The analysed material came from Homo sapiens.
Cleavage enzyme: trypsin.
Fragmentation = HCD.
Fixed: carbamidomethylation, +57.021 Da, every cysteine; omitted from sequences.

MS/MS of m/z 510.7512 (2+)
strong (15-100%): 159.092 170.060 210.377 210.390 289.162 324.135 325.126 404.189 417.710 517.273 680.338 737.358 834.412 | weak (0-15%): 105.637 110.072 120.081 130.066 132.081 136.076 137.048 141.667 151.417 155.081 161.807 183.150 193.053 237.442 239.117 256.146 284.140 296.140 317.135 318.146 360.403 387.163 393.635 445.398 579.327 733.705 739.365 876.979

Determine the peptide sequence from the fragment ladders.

A precursor at m/z 510.7512 with charge 2+ means a neutral mass of 1019.488 Da.

y series from the C-terminal end, starting value H2O + H+ (19.018):
y? 289.162: +270.144 = possibly N + R
y? 404.189: +115.027 = a mass that would fit D
y? 517.273: +113.084 = L/I
y? 680.338: +163.065 = Y
y? 737.358: +57.020 = G
y? 834.412: +97.054 = P
Mass difference, last y ion to MH+: 186.08 = W

Reading, N- to C-terminus: WPGYL(115.027 Da)(270.144 Da) (unresolved stretches are given as masses). Mass does not tell L from I, so L stands for either.

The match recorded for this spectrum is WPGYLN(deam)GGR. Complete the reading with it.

The gap of 115.027 is N(deam), calculated 115.027.
The gap of 270.144 is GGR, calculated 270.144.
Total: 1019.482 Da calculated, 1019.488 Da from the precursor.

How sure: 99%
Peaks accounted for:
136.076,immonium Y
155.081,int. PG
159.092,immonium W
256.146,a2
284.140,b2
289.162,y3
318.146,int. PGY
387.163,y4-NH3
404.189,y4
417.710,y8^2
517.273,y5
680.338,y6
737.358,y7
834.412,y8